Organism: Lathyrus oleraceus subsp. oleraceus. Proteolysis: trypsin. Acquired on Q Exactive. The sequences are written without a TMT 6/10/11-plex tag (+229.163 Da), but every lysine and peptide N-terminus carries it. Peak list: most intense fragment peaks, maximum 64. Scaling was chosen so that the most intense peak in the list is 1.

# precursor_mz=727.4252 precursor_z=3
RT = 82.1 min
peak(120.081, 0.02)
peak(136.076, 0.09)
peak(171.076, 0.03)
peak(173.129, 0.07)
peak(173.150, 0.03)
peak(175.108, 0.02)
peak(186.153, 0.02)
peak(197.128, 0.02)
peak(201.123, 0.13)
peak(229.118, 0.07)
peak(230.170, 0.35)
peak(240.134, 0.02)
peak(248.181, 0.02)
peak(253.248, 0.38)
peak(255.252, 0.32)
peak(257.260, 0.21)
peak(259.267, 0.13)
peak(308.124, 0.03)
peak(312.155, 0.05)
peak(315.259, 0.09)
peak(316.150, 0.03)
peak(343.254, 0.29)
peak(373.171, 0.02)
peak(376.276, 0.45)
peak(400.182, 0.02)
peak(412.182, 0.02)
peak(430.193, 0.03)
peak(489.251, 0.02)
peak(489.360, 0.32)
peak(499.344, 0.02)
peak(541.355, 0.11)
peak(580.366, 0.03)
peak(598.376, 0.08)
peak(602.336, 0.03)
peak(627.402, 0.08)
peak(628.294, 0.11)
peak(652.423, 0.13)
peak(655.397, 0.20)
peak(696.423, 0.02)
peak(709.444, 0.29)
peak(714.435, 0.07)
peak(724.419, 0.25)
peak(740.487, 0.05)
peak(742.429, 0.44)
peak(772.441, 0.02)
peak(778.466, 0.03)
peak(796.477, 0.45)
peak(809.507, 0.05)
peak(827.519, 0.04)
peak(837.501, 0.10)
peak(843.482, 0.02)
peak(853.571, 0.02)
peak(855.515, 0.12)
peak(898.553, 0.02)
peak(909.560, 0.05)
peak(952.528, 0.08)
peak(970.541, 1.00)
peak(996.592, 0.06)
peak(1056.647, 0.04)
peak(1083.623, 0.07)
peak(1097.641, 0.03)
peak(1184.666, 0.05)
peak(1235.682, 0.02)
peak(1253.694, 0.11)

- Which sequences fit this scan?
  * LPTGGSLDITSISGYLK | 99%

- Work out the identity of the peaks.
  imm. Y 136.076, internal SL-28 173.129, internal SL 201.123, internal LD 229.118, whole tag 230.170, internal SGY 308.124, a1 315.259, internal SLD 316.150, b1 343.254, internal GSLD 373.171, y1 376.276, internal PTGGS 400.182, y2 489.360, b3 541.355, b4-18 580.366, b4 598.376, a5 627.402, y3 652.423, b5 655.397, y4 709.444, a6 714.435, b6-18 724.419, b6 742.429, y5-18 778.466, y5 796.477, a7 827.519, b7-18 837.501, b7 855.515, y6 909.560, b8-18 952.528, b8 970.541, y7 996.592, b9 1083.623, y8 1097.641, b10 1184.666, b11-18 1253.694

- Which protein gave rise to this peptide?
  Red chlorophyll catabolite reductase (KIW84_020171, A0A9D4Y5M4, Pisum sativum), residues 132 to 148.

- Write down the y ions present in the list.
  y1, y2, y3, y4, y5, y6, y7 and y8.

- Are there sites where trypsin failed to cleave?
  Count: 0.

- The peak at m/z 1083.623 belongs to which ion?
  Assignment for m/z 1083.623: b9, i.e. the first 9 residues (LPTGGSLDI), charge 1+.